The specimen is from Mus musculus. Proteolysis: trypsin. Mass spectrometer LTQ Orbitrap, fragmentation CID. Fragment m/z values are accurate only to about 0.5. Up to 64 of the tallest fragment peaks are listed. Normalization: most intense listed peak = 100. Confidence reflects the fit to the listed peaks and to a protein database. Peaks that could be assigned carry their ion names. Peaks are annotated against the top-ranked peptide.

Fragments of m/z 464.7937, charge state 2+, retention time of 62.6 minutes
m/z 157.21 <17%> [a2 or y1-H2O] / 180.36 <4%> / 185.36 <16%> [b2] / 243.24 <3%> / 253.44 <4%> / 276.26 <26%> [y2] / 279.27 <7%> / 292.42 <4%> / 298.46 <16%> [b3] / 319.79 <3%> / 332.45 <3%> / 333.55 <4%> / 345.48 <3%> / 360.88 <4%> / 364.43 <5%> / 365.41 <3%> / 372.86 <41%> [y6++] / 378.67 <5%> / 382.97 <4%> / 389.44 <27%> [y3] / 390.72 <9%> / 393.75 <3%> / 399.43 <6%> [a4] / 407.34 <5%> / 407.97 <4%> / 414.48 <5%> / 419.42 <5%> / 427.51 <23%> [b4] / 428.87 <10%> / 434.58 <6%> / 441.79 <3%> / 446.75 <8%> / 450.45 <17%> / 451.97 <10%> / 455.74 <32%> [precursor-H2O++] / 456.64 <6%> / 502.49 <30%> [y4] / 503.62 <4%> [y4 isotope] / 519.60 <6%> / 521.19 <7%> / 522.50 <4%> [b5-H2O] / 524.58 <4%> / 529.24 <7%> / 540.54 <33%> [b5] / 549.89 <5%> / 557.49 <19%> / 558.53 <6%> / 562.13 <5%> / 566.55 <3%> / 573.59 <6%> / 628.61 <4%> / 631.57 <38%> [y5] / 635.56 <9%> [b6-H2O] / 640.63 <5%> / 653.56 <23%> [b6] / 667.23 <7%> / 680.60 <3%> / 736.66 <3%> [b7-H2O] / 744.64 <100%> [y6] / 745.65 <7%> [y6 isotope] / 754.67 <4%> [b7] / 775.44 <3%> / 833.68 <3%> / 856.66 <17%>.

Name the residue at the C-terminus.
Arginine [R].

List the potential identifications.
ALLELLTR
Estimated confidence: 0.99

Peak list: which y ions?
y2, y3, y4, y5 and y6.

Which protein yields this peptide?
ArfGAP with dual PH domains 1 (Adap1, E9PY16), residues 8 to 15.